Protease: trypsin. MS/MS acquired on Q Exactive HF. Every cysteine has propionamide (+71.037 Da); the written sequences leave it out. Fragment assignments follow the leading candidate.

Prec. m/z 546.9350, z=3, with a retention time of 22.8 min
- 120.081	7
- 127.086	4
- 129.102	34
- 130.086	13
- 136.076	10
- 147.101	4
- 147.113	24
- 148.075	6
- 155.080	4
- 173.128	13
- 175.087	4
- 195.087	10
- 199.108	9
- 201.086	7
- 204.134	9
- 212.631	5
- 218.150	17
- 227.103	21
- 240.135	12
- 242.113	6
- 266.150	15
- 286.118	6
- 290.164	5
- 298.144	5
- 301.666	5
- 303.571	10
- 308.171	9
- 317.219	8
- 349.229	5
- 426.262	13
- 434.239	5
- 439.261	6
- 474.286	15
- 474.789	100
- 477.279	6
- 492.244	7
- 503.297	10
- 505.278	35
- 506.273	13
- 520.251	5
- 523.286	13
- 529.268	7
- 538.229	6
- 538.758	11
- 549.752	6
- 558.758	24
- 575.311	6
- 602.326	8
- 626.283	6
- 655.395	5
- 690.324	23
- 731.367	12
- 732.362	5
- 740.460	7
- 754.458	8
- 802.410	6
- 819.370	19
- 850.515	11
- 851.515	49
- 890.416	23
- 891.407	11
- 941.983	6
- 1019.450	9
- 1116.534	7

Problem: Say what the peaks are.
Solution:
  147.113 y1
  218.150 y2
  317.219 y3
  575.311 y5
  690.324 y6
  819.370 y7
  890.416 y8
  1019.450 y9
  558.758 y10^2+
  523.286 b5
  129.102 y1-H2O
  130.086 y1-NH3
  549.752 y10-H2O^2+
  240.135 b2-H2O
  434.239 b4-H2O
  505.278 b5-H2O
  602.326 b6-H2O
  301.666 b6-H2O^2+
  731.367 b7-H2O
  732.362 b7-NH3
  802.410 b8-H2O
  266.150 internal PPA
  492.244 internal PPAPE

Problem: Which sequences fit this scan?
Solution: EKPPAPEAEDEEVAK
Match confidence: 99%

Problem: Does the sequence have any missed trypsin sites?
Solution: It has none.

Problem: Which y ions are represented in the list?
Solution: y1, y2, y3, y5, y6, y7, y8, y9 and y10.

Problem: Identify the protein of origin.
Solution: Retinol dehydrogenase 13 (RDH13, F6PY02), residues 311 to 325.

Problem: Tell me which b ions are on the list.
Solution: b5.